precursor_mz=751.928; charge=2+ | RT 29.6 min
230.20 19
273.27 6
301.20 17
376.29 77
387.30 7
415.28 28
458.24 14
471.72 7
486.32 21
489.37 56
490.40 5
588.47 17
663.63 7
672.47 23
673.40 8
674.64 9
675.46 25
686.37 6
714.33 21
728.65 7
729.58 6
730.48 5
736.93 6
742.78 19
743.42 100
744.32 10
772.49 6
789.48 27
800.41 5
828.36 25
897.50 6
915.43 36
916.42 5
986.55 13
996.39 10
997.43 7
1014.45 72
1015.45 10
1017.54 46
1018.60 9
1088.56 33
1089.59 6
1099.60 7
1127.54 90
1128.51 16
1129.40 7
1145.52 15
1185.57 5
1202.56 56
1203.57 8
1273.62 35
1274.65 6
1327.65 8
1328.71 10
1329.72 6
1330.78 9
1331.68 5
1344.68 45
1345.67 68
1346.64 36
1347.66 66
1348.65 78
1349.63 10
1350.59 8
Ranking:
1. [TMT6plex]-ANAC[Nethylmaleimide]NSVIK[TMT6plex] - 99%
Elemental formula: C59[13C]8H113N15[15N]2O19S
Calculated mass: 1501.8328 Da
Cleavages seen: 8 of 8
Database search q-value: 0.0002
Order taken from the database: none
Identified fragments: a1 (273.27); b1 (301.20); y1 (376.29); a2 (387.30); b2 (415.28); a3 (458.24); b3 (486.32); y2 (489.37); y2 M+1 (490.40); y3 (588.47); y4 (675.46); a4 (686.37); b4 (714.33); precursor-H2O²⁺ (742.78); y5-NH3 (772.49); y5 (789.48); a5 (800.41); b5 (828.36); b6-H2O (897.50); b6 (915.43); b6 M+1 (916.42); b7-H2O (996.39); b7 (1014.45); b7 M+1 (1015.45); y6 (1017.54); y6 M+1 (1018.60); y7 (1088.56); y7 M+1 (1089.59); a8 (1099.60); b8 (1127.54); b8 M+1 (1128.51); y8-NH3 (1185.57); y8 (1202.56); y8 M+1 (1203.57)

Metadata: Source species: Mus musculus. Digested with trypsin. Fragmentation by CID; spectra measured on LTQ Orbitrap Velos. The fragment scans are low resolution (about ±0.5 m/z).